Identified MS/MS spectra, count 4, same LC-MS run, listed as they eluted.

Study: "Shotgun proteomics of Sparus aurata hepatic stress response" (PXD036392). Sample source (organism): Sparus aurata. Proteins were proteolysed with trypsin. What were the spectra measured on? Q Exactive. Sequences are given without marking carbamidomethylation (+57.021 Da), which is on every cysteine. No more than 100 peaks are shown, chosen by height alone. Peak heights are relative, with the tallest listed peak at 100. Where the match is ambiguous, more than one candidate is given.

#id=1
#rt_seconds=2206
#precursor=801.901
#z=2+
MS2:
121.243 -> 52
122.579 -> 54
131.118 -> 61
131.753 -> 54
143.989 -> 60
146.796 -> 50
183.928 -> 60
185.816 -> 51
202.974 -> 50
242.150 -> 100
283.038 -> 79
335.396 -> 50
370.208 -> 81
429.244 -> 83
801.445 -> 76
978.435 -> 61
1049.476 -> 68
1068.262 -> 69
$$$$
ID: LQQLAASNSEDAVEK
Estimated confidence: probable, 90%
Modifications: none
Chemical formula: C66H111N19O27
Explained intensity: 27%
Bond coverage: 4 of 14
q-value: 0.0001
Organism: Sparus aurata
Measured neutral mass: 1601.787 Da
Order not fixed by the main ion series: L1-Q2, L4-A5, S7-K15
Peak identities:
ion	m/z
b2	242.15
b3	370.21
y9	978.44
y10	1049.48

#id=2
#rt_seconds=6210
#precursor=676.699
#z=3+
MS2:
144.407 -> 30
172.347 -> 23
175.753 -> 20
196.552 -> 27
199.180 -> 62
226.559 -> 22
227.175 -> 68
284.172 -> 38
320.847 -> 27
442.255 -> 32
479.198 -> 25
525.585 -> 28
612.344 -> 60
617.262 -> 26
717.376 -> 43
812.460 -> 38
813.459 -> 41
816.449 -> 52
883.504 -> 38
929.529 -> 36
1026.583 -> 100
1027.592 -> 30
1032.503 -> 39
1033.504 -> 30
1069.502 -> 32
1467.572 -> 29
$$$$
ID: KVDIDCLSTLASLGATVHK
Estimated confidence: probable, 90%
Modifications: only the fixed ones
Chemical formula: C87H150N24O29S
Explained intensity: 28%
Bond coverage: 5 of 18
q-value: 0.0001
Organism: Sparus aurata
Measured neutral mass: 2027.075 Da
Order not fixed by the main ion series: K1-T9, S12-L13, G14-V17, H18-K19
Peak identities:
ion	m/z
y2	284.17
y9(2+)	442.26
y6	612.34
y8	812.46
y9	883.50
b9	1032.50
b9+i	1033.50

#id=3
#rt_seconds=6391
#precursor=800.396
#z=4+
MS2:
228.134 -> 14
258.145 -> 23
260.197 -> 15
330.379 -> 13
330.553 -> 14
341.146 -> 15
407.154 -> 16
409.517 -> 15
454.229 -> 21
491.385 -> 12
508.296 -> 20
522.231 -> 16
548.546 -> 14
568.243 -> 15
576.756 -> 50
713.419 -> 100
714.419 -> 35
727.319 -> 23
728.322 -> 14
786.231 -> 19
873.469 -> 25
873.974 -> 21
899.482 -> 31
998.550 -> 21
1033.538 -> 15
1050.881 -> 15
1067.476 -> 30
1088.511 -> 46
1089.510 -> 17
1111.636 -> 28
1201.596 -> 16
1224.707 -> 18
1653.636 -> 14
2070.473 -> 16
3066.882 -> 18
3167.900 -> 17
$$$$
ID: TGVIDHHNYDVSDPGEHTLIVADPENLLK
Estimated confidence: probable, 90%
Modifications: none
Chemical formula: C140H216N38O48
Explained intensity: 56%
Bond coverage: 8 of 28
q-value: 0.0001
Organism: Sparus aurata
Measured neutral mass: 3197.555 Da
Order not fixed by the main ion series: T1-V3, I4-D10, V11-D13, P14-L19, A22-D23, P24-L27, L28-K29
Peak identities:
ion	m/z
int. NL	228.13
b3	258.15
y2	260.20
int. PEN	341.15
int. PENL	454.23
int. PGEHT	522.23
b10-17(2+)	568.24
b10(2+)	576.76
y6	713.42
y6+i	714.42
b13(2+)	727.32
y16(2+)	873.47
y16(2+)+i	873.97
y8	899.48
y9	998.55
y10	1111.64

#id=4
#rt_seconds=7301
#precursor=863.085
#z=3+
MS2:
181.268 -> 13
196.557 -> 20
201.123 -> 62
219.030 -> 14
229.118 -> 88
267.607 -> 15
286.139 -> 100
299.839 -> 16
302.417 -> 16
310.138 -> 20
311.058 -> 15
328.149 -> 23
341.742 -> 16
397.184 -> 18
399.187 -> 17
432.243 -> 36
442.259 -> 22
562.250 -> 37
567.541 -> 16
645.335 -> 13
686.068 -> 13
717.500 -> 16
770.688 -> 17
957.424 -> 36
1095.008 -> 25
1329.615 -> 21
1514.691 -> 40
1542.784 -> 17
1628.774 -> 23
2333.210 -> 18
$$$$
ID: DLGLPTEAYISVEEIHDDGTPTSK
Estimated confidence: probable, 90%
Modifications: none
Chemical formula: C112H175N27O43
Explained intensity: 60%
Bond coverage: 6 of 23
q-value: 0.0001
Organism: Sparus aurata
Measured neutral mass: 2586.233 Da
Order not fixed by the main ion series: D1-L2, P5-I10, S11-I15, H16-T20, P21-K24
Peak identities:
ion	m/z
a2	201.12
b2	229.12
b3	286.14
int. PTE-18	310.14
int. PTE	328.15
int. PTEA	399.19
y4	432.24
int. PTEAY	562.25
y9	957.42
y20(2+)	1095.01
y14	1514.69